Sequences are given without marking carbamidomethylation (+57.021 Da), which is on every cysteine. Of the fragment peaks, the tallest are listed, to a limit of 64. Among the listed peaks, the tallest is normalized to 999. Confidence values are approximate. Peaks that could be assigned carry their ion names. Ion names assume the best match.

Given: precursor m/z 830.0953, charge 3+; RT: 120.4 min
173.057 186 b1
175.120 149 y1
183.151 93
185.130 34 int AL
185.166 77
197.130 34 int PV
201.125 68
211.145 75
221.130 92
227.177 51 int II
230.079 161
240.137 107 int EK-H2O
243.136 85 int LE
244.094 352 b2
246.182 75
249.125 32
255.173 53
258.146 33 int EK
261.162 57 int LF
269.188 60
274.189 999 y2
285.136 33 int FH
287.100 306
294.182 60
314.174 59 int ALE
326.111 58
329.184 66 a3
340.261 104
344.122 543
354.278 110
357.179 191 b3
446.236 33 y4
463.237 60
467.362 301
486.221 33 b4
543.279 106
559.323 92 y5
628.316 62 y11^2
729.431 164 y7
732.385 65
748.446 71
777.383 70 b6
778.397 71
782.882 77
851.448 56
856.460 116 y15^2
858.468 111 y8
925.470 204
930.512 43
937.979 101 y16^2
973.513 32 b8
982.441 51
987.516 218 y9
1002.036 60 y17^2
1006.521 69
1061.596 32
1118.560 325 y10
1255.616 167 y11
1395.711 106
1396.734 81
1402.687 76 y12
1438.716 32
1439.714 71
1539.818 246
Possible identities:
  (carb)-EALEKYPVLFHMEEGIIGDVR | 90%
Modifications: carbamylation on the N-terminus; Calculated mass: 2487.2468 Da; Cleavages seen: 17 of 20; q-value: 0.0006; Neutral mass: 2487.264 Da; Stretches of unproven order: P7-V8, G15-I16, G18-D19

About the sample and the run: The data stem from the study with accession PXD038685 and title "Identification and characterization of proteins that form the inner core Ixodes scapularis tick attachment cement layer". Species in the dataset: Ixodes scapularis and Oryctolagus cuniculus. Experimental condition: extract: urea protein extract, trypsin digest. enzyme=trypsin. What were the spectra measured on? Q Exactive HF.